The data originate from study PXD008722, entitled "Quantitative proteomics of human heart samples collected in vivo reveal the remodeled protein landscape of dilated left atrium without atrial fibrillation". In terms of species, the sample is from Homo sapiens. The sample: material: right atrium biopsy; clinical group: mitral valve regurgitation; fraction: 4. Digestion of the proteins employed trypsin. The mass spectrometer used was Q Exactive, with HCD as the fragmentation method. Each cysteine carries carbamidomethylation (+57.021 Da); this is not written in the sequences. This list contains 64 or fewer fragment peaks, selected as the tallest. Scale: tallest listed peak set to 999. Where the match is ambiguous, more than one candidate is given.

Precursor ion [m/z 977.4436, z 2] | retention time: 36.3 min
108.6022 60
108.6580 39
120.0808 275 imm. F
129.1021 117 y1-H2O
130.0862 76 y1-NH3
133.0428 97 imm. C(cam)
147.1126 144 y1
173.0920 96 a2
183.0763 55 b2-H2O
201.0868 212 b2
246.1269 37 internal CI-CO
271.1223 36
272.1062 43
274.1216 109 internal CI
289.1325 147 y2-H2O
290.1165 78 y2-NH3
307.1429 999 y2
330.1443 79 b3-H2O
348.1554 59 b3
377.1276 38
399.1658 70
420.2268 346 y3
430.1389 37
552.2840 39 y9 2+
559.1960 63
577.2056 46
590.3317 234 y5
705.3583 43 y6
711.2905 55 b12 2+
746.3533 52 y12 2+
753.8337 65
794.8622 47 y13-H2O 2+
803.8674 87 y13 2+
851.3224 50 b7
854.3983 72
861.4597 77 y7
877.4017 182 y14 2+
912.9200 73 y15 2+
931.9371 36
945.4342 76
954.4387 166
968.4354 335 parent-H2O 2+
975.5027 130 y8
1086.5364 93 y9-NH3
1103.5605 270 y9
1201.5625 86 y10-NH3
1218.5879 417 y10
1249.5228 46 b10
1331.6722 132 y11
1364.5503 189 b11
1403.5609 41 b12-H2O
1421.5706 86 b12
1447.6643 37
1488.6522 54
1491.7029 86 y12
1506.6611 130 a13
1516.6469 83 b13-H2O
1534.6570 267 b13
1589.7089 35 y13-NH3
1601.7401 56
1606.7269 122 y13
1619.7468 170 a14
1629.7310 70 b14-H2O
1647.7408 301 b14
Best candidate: EAFS(fo)CIDQNRDGIICK (prob. 90%)
Mods: formylation on S4; Theoretical neutral mass: 1952.8720 Da; Precursor mass error: +0.3 ppm; Explained intensity: 87%; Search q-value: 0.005; Protein: Myosin regulatory light chain 2, atrial isoform (MYL7, Q01449); Neutral mass: 1952.873 Da; Order not fixed by the main ion series: none